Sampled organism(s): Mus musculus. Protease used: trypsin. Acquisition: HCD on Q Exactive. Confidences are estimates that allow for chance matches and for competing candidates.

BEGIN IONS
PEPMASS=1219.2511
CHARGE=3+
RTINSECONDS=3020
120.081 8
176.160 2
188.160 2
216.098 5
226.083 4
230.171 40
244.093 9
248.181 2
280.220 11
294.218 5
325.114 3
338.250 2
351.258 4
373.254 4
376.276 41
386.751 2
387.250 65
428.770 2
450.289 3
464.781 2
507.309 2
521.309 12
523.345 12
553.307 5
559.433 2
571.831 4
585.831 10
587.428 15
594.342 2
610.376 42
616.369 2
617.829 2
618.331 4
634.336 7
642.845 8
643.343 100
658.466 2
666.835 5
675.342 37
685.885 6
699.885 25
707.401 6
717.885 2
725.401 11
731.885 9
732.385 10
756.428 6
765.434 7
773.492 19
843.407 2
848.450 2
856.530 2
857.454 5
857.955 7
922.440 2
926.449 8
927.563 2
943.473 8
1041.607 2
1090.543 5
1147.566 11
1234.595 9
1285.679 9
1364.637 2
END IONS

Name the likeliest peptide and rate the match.
[TMT6plex]-K[TMT6plex]ADM[Oxidation]ANEDLLSDGTNENESGFW[Dioxidation]DSFK[TMT6plex] - 90%

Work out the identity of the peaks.
387.25 is b3(2+); 610.38 is y3; 376.28 is y1; 230.17 is whole tag; 675.34 is b8(2+); 773.49 is b3; 587.43 is b1; 523.35 is y2; 725.40 is y4; 1147.57 is y7; 732.39 is b9(2+)+i; 1234.60 is y8; 731.89 is b9(2+); 1285.68 is b8-CH4SO; 244.09 is internal NE; 943.47 is y5; 926.45 is y5-NH3; 120.08 is imm F; 666.84 is b8-NH3(2+); 294.22 is b1(2+); 1090.54 is y6; 216.10 is internal TN; 553.31 is b6(2+); 226.08 is internal NE-H2O; 658.47 is b2; 856.53 is b4-CH4SO; 617.83 is b7(2+); 559.43 is a1; 927.56 is b5-CH4SO; 1041.61 is b6-CH4SO

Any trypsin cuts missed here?
1 in total, after K1.

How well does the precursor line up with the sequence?
theoretical_mz=1219.2486; error=+2.0 ppm.

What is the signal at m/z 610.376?
The peak at m/z 610.376 is y3: the last 3 residues (SFK), charge 1+.